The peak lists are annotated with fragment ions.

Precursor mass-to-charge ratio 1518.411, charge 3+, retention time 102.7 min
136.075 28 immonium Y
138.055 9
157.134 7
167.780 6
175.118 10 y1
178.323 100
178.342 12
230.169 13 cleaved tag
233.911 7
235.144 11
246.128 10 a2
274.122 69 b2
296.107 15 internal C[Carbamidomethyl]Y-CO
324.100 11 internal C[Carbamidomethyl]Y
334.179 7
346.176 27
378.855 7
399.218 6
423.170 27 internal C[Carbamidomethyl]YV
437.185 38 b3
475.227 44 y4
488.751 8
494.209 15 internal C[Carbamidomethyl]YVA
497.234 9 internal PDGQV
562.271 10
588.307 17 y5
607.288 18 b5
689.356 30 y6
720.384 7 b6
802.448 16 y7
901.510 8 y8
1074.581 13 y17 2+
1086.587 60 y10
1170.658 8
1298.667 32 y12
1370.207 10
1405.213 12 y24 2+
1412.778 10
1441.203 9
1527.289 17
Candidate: LC[Carbamidomethyl]YVALDFENEM[Oxidation]ATAASSSSLEK[TMT6plex]SYELPDGQVITIGNER
Probability correct: 90%
Molecular formula: C193[13C]4H311N48[15N]O70S2
Theoretical neutral mass: 4552.1828 Da
Bonds covered: 14 of 38
Order not fixed by the main ion series: L1-C2, V4-A5, D7-A15, A16-E22, K23-L27, P28-D29, G30-Q31, G36-E38

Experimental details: Taxon: Homo sapiens. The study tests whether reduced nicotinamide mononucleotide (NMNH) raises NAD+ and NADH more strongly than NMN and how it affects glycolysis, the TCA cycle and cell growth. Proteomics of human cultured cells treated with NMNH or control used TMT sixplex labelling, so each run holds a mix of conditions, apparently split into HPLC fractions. Recorded for this sample: material: cultured cells. Digest: trypsin. MS/MS on Orbitrap Fusion Lumos, fragmentation by HCD.